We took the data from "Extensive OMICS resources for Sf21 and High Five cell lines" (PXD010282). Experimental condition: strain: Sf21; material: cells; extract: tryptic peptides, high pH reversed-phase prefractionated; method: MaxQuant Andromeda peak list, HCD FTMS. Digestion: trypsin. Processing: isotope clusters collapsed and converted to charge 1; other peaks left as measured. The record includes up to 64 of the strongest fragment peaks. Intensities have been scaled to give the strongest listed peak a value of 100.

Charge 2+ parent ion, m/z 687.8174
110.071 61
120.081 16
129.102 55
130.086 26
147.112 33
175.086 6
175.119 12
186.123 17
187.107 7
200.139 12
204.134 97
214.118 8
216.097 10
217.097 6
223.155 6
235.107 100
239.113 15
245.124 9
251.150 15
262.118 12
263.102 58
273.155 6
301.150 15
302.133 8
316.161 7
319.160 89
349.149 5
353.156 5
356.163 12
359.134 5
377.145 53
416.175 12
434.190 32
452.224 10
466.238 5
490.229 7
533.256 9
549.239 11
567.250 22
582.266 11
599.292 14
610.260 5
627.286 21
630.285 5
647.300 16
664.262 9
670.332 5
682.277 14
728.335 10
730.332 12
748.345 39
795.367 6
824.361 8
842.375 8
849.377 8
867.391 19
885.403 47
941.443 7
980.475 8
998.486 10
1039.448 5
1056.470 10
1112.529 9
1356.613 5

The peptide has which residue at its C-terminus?
The residue is lysine (K).

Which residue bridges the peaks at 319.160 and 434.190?
Peak-to-peak difference 115.030; matches aspartate (D), residue mass 115.027.

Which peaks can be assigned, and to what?
imm(H) at 110.071 | imm(F) at 120.081 | y1-H2O+ at 129.102 | y1-NH3+ at 130.086 | y1+ at 147.112 | y2-H2O+ at 186.123 | y2-NH3+ at 187.107 | y2+ at 204.134 | int. NV at 214.118 | int. TN at 216.097 | int. LH-CO at 223.155 | a2+ at 235.107 | int. HT at 239.113 | int. LH at 251.150 | int. FN at 262.118 | b2+ at 263.102 | y3-H2O+ at 301.150 | y3-NH3+ at 302.133 | y3+ at 319.160 | a3+ at 349.149 | int. HTN at 353.156 | b3-H2O+ at 359.134 | b3+ at 377.145 | y4-H2O+ at 416.175 | y4+ at 434.190 | int. HTNV at 452.224 | int. NLHT at 466.238 | b4+ at 490.229 | y5+ at 533.256 | a5+ at 599.292 | b5-NH3+ at 610.260 | b5+ at 627.286 | y6+ at 647.300 | b6+ at 728.335 | y7-H2O+ at 730.332 | y7+ at 748.345 | b7-H2O+ at 824.361 | b7+ at 842.375 | y8-H2O+ at 867.391 | y8+ at 885.403 | b8+ at 941.443 | y9-H2O+ at 980.475 | y9+ at 998.486 | b9-NH3+ at 1039.448 | b9+ at 1056.470 | y10+ at 1112.529

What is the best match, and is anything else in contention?
DFNLHTNVDN[+0.9840]GK
Estimated confidence: 0.99

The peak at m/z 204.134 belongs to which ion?
Assignment for m/z 204.134: y2+, i.e. the last 2 residues (GK), charge 1+.

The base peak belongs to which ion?
The peak at m/z 235.107 is assigned to a2+, which represents the first 2 residues (DF), charge 1+, minus CO.